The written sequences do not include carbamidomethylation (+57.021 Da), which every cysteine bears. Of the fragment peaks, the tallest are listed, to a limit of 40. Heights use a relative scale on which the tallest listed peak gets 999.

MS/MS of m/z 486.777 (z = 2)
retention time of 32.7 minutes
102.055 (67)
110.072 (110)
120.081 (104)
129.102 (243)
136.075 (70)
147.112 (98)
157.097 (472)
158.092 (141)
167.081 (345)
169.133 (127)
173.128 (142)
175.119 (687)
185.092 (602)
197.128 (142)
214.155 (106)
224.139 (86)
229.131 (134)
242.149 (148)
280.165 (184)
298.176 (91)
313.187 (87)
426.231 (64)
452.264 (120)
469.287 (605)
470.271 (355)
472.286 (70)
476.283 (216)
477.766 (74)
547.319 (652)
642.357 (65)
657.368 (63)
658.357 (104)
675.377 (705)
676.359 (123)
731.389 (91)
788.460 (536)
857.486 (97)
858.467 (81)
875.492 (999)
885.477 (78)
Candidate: PSLQASTLR
Est. probability: 99%
Alternative assignments: none in contention
Explained intensity: 70%
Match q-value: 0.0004
Taxon: Homo sapiens
Measured neutral mass: 971.539 Da
Peak identities: 875.49 = y8 | 675.38 = y6 | 175.12 = y1 | 547.32 = y5 | 185.09 = b2 | 788.46 = y7 | 157.10 = a2 | 167.08 = b2-H2O | 476.28 = y4 | 280.17 = b3-H2O | 242.15 = int. LQ | 158.09 = y1-NH3 | 214.16 = int. LQ-CO | 658.36 = y6-NH3 | 857.49 = y8-H2O | 298.18 = b3 | 313.19 = int. LQA | 858.47 = y8-NH3 | 477.77 = prec-H2O++ | 426.23 = b4 | 657.37 = y6-H2O

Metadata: The specimen is from Homo sapiens. Sample details: material: tumor tissue; clinical group: adamantinomatous craniopharyngioma. Proteins were digested with trypsin. The instrument was Q Exactive Plus, and the fragmentation method was HCD.